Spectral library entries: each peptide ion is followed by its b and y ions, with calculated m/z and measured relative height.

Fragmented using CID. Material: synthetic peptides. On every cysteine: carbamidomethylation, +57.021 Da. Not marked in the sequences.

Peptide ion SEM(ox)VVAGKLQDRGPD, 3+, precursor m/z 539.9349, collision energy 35
217.082 80 b2
231.098 20 y2
364.117 110 b3
400.698 30 y7++
409.707 20 b8++
444.220 50 y4
463.186 140 b4
464.746 110 y8++
466.250 150 b9++
493.257 280 y9++
528.775 619 y10++
530.279 280 b10++
559.247 50 y5
562.254 80 b5
578.309 529 y11++
587.792 20 b11++
627.844 679 y12++
633.291 80 b6
665.843 20 b12++
687.306 60 y6
690.313 10 b7
694.354 40 b13++
701.361 999 y13++
742.880 90 b14++
765.883 30 y14++
800.390 30 y7
818.408 30 b8
931.492 110 b9

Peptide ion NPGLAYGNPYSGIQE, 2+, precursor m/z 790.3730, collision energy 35
269.124 30 b3
276.119 280 y2
382.208 80 b4
389.203 40 y3
446.225 80 y4
453.246 160 b5
533.257 250 y5
616.309 280 b6
673.330 110 b7
696.320 30 y6
884.426 20 b9
907.416 70 y8
964.437 260 y9
1047.489 460 b10
1127.500 280 y10
1134.521 250 b11
1191.543 230 b12
1198.537 130 y11
1304.627 999 b13
1432.686 50 b14

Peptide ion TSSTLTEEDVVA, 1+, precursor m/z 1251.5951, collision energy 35
661.304 25 y6
720.341 25 b7
762.352 38 y7
849.384 63 b8
875.436 114 y8
964.411 215 b9
976.483 25 y9
1063.479 898 b10
1162.547 999 b11